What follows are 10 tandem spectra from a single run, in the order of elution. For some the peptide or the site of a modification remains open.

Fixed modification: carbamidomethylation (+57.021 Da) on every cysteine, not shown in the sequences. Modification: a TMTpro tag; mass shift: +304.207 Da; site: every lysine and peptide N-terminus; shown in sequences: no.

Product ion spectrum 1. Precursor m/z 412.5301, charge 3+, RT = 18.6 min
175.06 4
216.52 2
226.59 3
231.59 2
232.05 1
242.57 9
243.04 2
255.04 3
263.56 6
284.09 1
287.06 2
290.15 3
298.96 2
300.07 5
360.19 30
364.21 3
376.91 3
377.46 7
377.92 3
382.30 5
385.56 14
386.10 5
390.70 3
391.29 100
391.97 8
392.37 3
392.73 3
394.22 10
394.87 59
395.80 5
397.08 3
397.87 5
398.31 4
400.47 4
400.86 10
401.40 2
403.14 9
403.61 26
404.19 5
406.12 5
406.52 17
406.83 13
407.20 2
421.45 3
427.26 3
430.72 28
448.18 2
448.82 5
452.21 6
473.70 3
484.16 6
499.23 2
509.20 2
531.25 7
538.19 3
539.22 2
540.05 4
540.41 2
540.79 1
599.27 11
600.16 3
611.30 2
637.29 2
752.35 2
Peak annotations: y1 175.06; y2 290.15; y3 427.26; y4 484.16; y4 2+ 242.57; y5 599.27; b1 452.21; b2 509.20; b3 637.29; b4 752.35; precursor-H2O 3+ 406.52; y5 M+1 600.16
Call: M(ox)GQDGHDR
Confidence in the match: 90%
Theoretical neutral mass: 1234.5685 Da
Mass error: -0.0 ppm
Explained intensity: 13%
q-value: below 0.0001
Neutral mass: 1234.568 Da
Stretches of unproven order: none

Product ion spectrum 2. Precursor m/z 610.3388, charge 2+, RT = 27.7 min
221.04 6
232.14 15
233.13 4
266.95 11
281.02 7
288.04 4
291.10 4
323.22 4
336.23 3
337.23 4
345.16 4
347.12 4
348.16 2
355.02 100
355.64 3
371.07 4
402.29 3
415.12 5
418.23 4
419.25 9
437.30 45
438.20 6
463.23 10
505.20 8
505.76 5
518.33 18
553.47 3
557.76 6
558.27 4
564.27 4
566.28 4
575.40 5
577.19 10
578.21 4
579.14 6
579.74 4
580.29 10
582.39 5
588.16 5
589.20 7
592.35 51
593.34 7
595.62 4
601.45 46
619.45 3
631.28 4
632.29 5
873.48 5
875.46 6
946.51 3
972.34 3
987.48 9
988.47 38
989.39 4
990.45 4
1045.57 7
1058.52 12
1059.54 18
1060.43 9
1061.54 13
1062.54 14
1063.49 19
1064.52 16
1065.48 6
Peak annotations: y3 345.16; b5 875.46; b6 946.51; b7 1045.57; precursor-H2O 2+ 601.45
Call: GQQQEAVR
Confidence in the match: 55%
Competing matches: SAEPERAR - 5%; something else - 40%
Neutral mass: 1218.663 Da

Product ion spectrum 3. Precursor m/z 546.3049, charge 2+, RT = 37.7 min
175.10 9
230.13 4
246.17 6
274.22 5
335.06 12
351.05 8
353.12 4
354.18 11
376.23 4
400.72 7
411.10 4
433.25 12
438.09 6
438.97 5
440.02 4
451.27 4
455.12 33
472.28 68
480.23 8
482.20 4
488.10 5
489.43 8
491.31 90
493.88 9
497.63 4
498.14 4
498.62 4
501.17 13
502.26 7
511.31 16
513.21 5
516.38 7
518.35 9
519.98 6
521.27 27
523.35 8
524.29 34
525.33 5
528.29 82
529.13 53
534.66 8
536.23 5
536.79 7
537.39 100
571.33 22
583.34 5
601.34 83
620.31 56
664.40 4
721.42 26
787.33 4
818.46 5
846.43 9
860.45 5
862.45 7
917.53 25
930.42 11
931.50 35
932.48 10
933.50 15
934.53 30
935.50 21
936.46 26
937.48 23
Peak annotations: y1 175.10; y2 274.22; y4 472.28; y5 601.34; b1 376.23; b2 491.31; b3 620.31; b4 721.42; b5 818.46; b6 917.53; y3-NH3 354.18; y5-H2O 583.34; precursor-H2O 2+ 537.39
Call: ADETPVR
Confidence in the match: 99%
Theoretical neutral mass: 1090.5943 Da
Mass error: +0.8 ppm
Explained intensity: 42%
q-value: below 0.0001
Source protein: High-affinity leucine-specific transport system, periplasmic binding protein LivK (KY5_7736, A0A291QMN8)
Taxon: Streptomyces formicae
Neutral mass: 1090.595 Da
Stretches of unproven order: none

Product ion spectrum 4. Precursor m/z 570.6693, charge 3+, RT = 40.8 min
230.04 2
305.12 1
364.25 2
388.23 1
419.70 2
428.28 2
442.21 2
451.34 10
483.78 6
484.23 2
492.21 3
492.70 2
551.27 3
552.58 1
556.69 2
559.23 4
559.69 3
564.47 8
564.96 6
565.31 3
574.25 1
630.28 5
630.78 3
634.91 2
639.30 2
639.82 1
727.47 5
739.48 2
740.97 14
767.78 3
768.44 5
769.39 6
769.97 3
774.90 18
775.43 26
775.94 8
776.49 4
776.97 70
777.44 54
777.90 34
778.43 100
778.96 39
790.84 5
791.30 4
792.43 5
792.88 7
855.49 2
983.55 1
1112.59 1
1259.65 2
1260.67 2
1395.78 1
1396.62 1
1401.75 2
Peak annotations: y1 451.34; y2 564.47; y6 1112.59; y6 2+ 556.69; b7 1259.65; b7 2+ 630.28; b7 M+1 1260.67
Call: HREQQYLK
Confidence in the match: 90%
Theoretical neutral mass: 1708.9870 Da
Mass error: -0.5 ppm
Explained intensity: 6%
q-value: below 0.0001
Neutral mass: 1708.986 Da
Stretches of unproven order: H1-R2, E3-Y6

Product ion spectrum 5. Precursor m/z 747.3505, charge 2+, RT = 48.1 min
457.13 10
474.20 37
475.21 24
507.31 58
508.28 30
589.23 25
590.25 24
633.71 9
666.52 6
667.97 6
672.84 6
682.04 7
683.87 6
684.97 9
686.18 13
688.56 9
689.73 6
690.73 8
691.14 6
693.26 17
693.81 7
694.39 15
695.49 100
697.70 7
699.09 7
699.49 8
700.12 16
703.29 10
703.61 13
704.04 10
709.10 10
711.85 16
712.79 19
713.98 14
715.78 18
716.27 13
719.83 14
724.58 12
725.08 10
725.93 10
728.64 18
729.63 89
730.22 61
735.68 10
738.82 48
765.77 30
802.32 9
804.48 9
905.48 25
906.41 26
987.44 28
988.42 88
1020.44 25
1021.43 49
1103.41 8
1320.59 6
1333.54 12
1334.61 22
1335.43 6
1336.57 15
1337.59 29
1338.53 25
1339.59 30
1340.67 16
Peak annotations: y5 474.20; y6 589.23; y9 987.44; b2 507.31; b3 693.26; b5 905.48; b6 1020.44; precursor-H2O 2+ 738.82
Call: SDWPDDQGGGR
Confidence in the match: 99%
Theoretical neutral mass: 1492.6867 Da
Mass error: -0.2 ppm
Explained intensity: 20%
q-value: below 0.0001
Source protein: Cell envelope-associated transcriptional attenuator LytR-CpsA-Psr (KY5_3213, A0A291Q945)
Taxon: Streptomyces formicae
Neutral mass: 1492.686 Da
Stretches of unproven order: S1-D2, P4-D5, Q7-R11

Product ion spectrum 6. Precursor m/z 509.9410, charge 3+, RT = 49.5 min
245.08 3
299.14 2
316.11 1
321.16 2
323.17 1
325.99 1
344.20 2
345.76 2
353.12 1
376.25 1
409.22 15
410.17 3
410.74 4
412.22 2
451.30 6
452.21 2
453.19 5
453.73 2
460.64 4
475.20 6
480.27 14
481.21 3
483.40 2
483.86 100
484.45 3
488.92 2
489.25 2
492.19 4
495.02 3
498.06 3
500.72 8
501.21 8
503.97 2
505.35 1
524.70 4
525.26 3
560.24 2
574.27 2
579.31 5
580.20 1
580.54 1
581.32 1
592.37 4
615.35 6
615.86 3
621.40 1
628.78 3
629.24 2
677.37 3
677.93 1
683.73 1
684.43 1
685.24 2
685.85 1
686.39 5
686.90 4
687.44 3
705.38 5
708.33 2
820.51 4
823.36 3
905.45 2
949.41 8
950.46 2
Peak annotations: y3 409.22; y4 480.27; y5 579.31; y6 708.33; y7 823.36; y7 2+ 412.22; b3 592.37; b4 705.38; b5 820.51; b5 2+ 410.74; b6 949.41; b6 2+ 475.20; b8 2+ 560.24; y3 M+1 410.17; y4 M+1 481.21; y5 M+1 580.20; b6 M+1 950.46
Call: AESLDEVAPHR
Confidence in the match: 99%
Theoretical neutral mass: 1526.8014 Da
Mass error: -0.1 ppm
Explained intensity: 27%
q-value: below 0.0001
Source protein: Putative rRNA methylase (KY5_1338c, A0A291Q4D1)
Taxon: Streptomyces formicae
Neutral mass: 1526.801 Da
Stretches of unproven order: A1-S3, P9-R11

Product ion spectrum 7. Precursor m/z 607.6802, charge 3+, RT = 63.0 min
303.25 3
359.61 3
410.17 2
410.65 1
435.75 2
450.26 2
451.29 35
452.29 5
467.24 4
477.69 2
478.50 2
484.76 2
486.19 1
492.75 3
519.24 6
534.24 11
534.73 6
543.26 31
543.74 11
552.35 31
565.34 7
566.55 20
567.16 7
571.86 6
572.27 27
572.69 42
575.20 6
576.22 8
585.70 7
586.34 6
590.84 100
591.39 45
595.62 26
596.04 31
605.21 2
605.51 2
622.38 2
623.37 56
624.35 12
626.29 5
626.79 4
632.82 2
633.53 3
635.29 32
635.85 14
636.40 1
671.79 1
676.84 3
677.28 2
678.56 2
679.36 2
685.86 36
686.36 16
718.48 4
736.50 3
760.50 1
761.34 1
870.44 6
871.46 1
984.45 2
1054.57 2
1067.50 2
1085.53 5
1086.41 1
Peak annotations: y1 451.29; y2 552.35; y3 623.37; y4 736.50; b5 870.44; b6 2+ 492.75; b7 1085.53; b7 2+ 543.26; b9 2+ 635.29; b10 2+ 685.86; y4-H2O 718.48; b8-H2O 2+ 590.84; b9-H2O 2+ 626.29; b10-H2O 2+ 676.84; y2-H2O or b7-H2O 2+ 534.24; y1 M+1 452.29; y3 M+1 624.35; b5 M+1 871.46; b7 M+1 1086.41
Call: STDYVNTIATK
Confidence in the match: 99%
Theoretical neutral mass: 1820.0177 Da
Mass error: +0.6 ppm
Explained intensity: 52%
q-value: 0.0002
Neutral mass: 1820.019 Da
Stretches of unproven order: S1-V5

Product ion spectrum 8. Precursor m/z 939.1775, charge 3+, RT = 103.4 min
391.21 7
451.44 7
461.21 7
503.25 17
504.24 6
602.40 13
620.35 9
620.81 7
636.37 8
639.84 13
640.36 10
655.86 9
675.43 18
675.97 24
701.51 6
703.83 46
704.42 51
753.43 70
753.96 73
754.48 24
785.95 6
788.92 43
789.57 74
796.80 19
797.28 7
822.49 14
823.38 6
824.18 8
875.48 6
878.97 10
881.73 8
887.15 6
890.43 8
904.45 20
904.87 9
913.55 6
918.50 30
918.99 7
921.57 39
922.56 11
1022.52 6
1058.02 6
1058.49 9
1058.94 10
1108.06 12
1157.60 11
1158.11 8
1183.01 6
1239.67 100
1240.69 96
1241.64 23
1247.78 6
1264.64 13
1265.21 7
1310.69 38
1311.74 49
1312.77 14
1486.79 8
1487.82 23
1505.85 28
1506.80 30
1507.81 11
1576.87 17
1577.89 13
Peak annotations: y5 503.25; y6 602.40; y7 701.51; y12 1239.67; y12 2+ 620.35; y13 1310.69; y13 2+ 655.86; b5 822.49; b6 921.57; b9 2+ 639.84; b10 2+ 675.43; b12 1505.85; b12 2+ 753.43; b13 1576.87; b13 2+ 788.92; b18 2+ 1058.49; b19 2+ 1108.06; b20 2+ 1157.60; b22 2+ 1264.64; b12-H2O 1487.82; y5 M+1 504.24; b5 M+1 823.38; b6 M+1 922.56; y12 M+1 1240.69; b12 M+1 1506.80; b13 M+1 1577.89
Call: EAFAVVLDEAGVAPEAQLVVDVGGR
Confidence in the match: 90%
Theoretical neutral mass: 2814.5088 Da
Mass error: +0.7 ppm
Explained intensity: 51%
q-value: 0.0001
Source protein: Putative esterase (KY5_7982, A0A291QMC3)
Taxon: Streptomyces formicae
Neutral mass: 2814.511 Da
Stretches of unproven order: E1-V5, L7-E9, G11-V12, P14-L18, D21-V22, G23-R25

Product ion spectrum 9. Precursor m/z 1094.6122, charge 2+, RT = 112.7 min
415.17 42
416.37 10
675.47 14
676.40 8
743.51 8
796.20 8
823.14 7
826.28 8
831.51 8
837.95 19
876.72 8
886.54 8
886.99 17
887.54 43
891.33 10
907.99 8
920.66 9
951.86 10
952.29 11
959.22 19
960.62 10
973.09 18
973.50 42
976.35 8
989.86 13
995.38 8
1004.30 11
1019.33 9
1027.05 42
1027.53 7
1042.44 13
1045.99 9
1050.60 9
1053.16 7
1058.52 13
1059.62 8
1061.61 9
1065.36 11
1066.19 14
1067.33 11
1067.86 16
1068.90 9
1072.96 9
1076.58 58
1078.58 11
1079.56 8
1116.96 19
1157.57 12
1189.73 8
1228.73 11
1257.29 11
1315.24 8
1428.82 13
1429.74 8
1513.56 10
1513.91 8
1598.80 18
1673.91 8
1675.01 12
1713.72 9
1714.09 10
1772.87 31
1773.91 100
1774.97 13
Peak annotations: y7 743.51; y11 1157.57; y12 1228.73; y14 1428.82; y16 1598.80; y17 1714.09; b6 831.51; b7 960.62; y14 M+1 1429.74
Call: AVDAVAEATAELLGGIEVR
Confidence in the match: 90%
Theoretical neutral mass: 2187.2072 Da
Mass error: +1.2 ppm
Explained intensity: 10%
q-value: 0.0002
Source protein: DUF2277 domain-containing protein (KY5_2421c, A0A291Q6V1)
Taxon: Streptomyces formicae
Neutral mass: 2187.210 Da
Stretches of unproven order: A1-V2, A4-V5, T9-L12, L13-R19

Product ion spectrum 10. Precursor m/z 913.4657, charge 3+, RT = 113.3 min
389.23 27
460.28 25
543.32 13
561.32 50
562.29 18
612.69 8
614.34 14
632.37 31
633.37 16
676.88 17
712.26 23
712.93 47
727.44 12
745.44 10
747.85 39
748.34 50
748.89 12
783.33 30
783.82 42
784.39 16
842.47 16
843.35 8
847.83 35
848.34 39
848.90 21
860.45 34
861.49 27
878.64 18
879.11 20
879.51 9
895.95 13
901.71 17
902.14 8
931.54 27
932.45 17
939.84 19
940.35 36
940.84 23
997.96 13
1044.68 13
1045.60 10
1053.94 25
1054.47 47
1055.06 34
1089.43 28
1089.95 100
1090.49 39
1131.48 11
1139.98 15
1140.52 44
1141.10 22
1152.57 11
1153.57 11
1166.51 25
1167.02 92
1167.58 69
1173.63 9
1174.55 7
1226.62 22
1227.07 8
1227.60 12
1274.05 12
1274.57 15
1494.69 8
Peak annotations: y3 389.23; y4 460.28; y5 561.32; y6 632.37; y7 745.44; y8 860.45; y9 931.54; y10 1044.68; y11 1173.63; b8 1152.57; b12 1494.69; b12 2+ 748.34; b13 2+ 783.82; b14 2+ 848.34; b16 2+ 940.35; b17 2+ 997.96; b18 2+ 1054.47; b19 2+ 1089.95; b20 2+ 1140.52; y5-H2O 543.32; y7-H2O 727.44; y8-H2O 842.47; y5 M+1 562.29; y6 M+1 633.37; y8-H2O M+1 843.35; y9 M+1 932.45; y10 M+1 1045.60; y11 M+1 1174.55
Call: DVCGTTDVAEAAAELADLATATLR
Confidence in the match: 99%
Theoretical neutral mass: 2737.3765 Da
Mass error: -0.4 ppm
Explained intensity: 46%
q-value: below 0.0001
Source protein: Bifunctional glutamine synthetase adenylyltransferase/adenylyl-removing enzyme (glnE, A0A291Q631)
Taxon: Streptomyces formicae
Neutral mass: 2737.375 Da
Stretches of unproven order: D1-V8, A9-A12, T22-R24

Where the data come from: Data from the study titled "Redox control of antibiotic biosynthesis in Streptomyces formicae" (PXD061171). The sample material stems from Streptomyces formicae. Sample conditions: material: whole-cell biomass; medium: SFM agar; time: 5 days growth. The peptides come from proteins digested with trypsin. The mass spectrometer used was Orbitrap Eclipse, with CID as the fragmentation method. Fragment tolerance: 0.5 m/z.